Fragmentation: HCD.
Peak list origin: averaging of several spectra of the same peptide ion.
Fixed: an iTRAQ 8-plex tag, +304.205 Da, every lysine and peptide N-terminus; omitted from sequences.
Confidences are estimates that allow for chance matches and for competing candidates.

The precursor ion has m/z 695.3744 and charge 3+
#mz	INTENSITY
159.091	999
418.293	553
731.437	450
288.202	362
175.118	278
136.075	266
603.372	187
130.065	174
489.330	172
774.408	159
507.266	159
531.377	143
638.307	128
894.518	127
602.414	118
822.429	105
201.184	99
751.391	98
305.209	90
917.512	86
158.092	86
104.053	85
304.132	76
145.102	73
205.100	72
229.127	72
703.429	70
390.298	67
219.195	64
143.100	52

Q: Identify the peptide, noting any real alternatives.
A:
1) LANQWLTMALMGGFAR (99%)

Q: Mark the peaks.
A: 104.053 is imm. M | 158.092 is y1-NH3 | 159.091 is imm. W | 175.118 is y1 | 205.100 is int. GF | 229.127 is y2-NH3 | 304.132 is int. TMA | 305.209 is intact tag | 390.298 is a1 | 418.293 is b1 | 489.330 is b2 | 507.266 is y5 | 603.372 is b3 | 638.307 is y6 | 703.429 is a4 | 731.437 is b4 | 751.391 is y7 | 822.429 is y8 | 917.512 is b5

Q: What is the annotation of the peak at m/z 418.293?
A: m/z 418.293 is b1: the first residue (L), charge 1+.

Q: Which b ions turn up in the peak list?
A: b1, b2, b3, b4 and b5.

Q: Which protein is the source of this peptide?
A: ATP synthase epsilon chain, chloroplastic (atpE, P09468), residues 53 to 68.

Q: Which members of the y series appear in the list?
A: y1, y5, y6, y7 and y8.